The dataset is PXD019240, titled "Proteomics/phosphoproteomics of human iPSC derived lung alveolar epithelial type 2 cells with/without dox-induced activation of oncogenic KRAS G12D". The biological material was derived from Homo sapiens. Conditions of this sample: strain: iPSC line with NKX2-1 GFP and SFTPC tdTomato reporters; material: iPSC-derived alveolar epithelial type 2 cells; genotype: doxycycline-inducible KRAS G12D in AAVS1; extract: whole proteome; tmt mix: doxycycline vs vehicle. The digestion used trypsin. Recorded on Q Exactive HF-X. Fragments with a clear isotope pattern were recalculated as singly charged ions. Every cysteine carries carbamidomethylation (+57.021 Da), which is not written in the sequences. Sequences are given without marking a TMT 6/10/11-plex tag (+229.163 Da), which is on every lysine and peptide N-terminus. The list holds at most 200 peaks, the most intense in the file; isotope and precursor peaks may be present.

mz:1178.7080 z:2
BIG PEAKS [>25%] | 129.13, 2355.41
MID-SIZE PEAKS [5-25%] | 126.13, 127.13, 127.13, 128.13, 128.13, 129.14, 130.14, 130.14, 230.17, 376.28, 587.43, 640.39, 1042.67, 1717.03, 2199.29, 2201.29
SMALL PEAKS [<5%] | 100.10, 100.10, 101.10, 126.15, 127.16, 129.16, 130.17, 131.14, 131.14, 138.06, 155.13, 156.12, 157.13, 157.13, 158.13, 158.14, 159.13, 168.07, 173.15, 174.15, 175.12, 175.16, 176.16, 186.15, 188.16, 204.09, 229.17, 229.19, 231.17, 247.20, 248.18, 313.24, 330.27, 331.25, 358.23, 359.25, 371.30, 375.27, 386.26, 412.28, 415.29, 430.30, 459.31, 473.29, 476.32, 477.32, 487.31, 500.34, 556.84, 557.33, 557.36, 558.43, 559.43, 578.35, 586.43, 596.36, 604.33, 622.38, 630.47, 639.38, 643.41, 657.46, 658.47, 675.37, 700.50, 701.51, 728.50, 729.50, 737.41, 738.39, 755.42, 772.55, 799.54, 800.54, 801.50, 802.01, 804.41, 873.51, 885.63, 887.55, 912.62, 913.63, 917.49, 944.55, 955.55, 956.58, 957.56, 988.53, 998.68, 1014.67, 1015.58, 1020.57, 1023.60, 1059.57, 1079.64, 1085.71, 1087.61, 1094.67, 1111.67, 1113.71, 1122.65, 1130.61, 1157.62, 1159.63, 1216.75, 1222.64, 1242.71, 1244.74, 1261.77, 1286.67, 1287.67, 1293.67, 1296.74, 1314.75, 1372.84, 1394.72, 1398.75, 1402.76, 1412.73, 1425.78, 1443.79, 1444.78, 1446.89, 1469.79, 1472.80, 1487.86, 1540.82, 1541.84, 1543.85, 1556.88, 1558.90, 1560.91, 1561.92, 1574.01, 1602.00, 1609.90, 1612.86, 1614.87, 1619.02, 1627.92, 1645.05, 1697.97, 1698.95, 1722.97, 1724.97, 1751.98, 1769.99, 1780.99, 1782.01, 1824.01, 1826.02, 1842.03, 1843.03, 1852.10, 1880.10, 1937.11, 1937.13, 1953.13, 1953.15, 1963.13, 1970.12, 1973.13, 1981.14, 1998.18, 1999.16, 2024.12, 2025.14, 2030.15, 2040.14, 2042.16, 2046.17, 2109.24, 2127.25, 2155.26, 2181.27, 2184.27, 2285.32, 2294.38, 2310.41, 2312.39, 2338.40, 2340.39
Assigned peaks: 376.28 y1 +K; 477.32 y2 +T; 640.39 y3 +Y; 755.42 y4 +D; 1314.75 y7 +AMK; 1443.79 y8 +E; 1556.88 y9 +L; 1627.92 y10 +A; 1698.95 y11 +A; 1769.99 y12 +A; 587.43 b1 +K; 658.47 b2 +A; 729.50 b3 +A; 800.54 b4 +A; 913.63 b5 +L; 1042.67 b6 +E; 1113.71 b7 +A; 557.36 b7^2; 1244.74 b8 +M; 1602.00 b9 +K; 1717.03 b10 +D; 1880.10 b11 +Y; 1981.14 b12 +T; 359.25 y1-17; 459.31 y2-18; 622.38 y3-18; 737.41 y4-18; 738.39 y4-17; 1094.67 y5-18; 1296.74 y7-18; 1425.78 y8-18; 1609.90 y10-18; 1751.98 y12-18; 1963.13 b12-18; 559.43 a1; 630.47 a2; 701.51 a3; 772.55 a4; 885.63 a5; 1014.67 a6; 1085.71 a7; 1216.75 a8; 1574.01 a9; 1852.10 a11; 1953.15 a12; 604.33 int(MKD); 675.37 int(AMKD); 230.17 tag ion; 126.13 reporter; 127.13 reporter; 127.13 reporter; 128.13 reporter; 128.13 reporter; 129.13 reporter; 129.14 reporter; 130.14 reporter; 130.14 reporter; 131.14 reporter; 131.14 reporter; 231.17 tag ion iso1
Candidates, best first:
#1 KAAALEAMKDYTK (prob. 99%)
Mods: only the fixed ones | Elemental formula: C95[13C]16H186N20[15N]4O28S | Precursor mass error: +0.3 ppm | Intensity explained: 62% | Backbone bonds with an ion: 12 of 12 | Protein: Stress-induced-phosphoprotein 1 (STIP1, P31948) | Protein positions: 434-446 | Species: Homo sapiens | Neutral mass: 2355.401 Da | Order not fixed by the main ion series: none